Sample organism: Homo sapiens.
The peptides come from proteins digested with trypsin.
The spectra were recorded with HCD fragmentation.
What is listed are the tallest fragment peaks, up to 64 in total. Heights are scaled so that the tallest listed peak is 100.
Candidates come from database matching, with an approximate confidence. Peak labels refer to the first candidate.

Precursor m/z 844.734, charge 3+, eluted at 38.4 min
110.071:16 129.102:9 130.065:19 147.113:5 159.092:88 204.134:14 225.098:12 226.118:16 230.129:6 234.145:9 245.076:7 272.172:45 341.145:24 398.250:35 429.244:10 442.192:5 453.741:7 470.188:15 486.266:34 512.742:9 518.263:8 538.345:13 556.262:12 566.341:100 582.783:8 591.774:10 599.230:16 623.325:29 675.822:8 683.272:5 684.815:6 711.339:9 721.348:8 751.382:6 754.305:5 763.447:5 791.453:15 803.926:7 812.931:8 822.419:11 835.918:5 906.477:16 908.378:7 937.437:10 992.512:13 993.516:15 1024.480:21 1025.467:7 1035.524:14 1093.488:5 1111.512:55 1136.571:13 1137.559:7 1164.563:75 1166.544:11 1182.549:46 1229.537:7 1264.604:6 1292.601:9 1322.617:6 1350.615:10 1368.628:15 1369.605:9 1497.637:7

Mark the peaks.
y1 +K	147.113
y2 +G	204.134
y4 +PQ	429.244
y5 +G	486.266
y6 +H	623.325
y7 +Q	751.382
y8 +A	822.419
y9 +D	937.437
y10 +S	1024.480
y10²⁺	512.742
y11 +S	1111.512
y11²⁺	556.262
y12 +A	1182.549
y12²⁺	591.774
y13 +W	1368.628
y13²⁺	684.815
b3 +RQL	398.250
b5 +PA	566.341
b7 +PQ	791.453
b8 +D	906.477
b8²⁺	453.741
b9 +E	1035.524
b9²⁺	518.263
b10 +E	1164.563
b10²⁺	582.783
b11²⁺ +W	675.822
b12²⁺ +A	711.339
y1-H2O	129.102
y11-H2O	1093.488
y13-H2O	1350.615
a5	538.345
a10	1136.571
internal PQ	226.118
internal DE	245.076
internal PQD	341.145
internal PQDE	470.188
internal PQDEE	599.230
immonium H	110.071
immonium W	159.092

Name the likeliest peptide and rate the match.
RQLPAPQDEEWASSDAQHGPQGK (0.99)

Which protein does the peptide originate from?
Protein AHNAK2 (AHNAK2, Q8IVF2), residues 192 to 214.

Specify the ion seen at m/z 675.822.
mz=675.822; ion=b11²⁺; description=the first 11 residues (RQLPAPQDEEW), charge 2+